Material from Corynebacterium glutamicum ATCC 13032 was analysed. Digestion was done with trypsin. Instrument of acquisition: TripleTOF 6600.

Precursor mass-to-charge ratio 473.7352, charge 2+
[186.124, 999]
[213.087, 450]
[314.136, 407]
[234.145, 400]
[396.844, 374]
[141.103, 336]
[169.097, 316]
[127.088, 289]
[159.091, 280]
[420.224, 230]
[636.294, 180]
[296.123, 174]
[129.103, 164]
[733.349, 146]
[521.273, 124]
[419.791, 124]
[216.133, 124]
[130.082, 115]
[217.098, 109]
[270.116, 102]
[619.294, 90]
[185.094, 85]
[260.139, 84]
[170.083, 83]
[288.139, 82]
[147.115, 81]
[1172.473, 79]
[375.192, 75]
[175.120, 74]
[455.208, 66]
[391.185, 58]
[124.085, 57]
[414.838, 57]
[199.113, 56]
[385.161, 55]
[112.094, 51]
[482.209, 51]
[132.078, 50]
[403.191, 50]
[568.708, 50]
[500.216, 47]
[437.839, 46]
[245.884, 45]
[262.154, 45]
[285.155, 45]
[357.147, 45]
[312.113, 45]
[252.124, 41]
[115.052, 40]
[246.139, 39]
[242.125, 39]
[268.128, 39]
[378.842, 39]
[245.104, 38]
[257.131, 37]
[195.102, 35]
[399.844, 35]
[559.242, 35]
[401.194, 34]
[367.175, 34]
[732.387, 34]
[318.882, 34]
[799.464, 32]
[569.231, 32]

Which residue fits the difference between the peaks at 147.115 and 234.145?
The spacing of 87.030 matches serine (S), whose residue mass is 87.032.

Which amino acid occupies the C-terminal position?
Lysine, i.e. K.

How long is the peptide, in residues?
Its length is 8 residues.

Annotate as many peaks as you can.
y1 +K at 147.12; y2 +S at 234.15; y3 +W at 420.22; y4 +T at 521.27; y5 +D at 636.29; y6 +P at 733.35; y6²⁺ at 367.18; y1-H2O at 129.10; y2-H2O at 216.13; y3-NH3 at 403.19; a2 at 186.12; int PDT-H2O at 296.12; int PDT at 314.14; int PDTW at 500.22; imm W at 159.09

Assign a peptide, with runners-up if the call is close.
1) NVPDTWSK, probability 0.99

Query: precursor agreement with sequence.
Using the theoretical m/z of 473.7351, one obtains an error of +0.3 ppm.

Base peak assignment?
Ion: a2. m/z: 186.124. Corresponds to the first 2 residues (NV), charge 1+, minus CO.

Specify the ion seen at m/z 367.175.
The signal at m/z 367.175 corresponds to y6²⁺, namely the last 6 residues (PDTWSK), charge 2+.

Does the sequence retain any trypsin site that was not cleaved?
None were missed.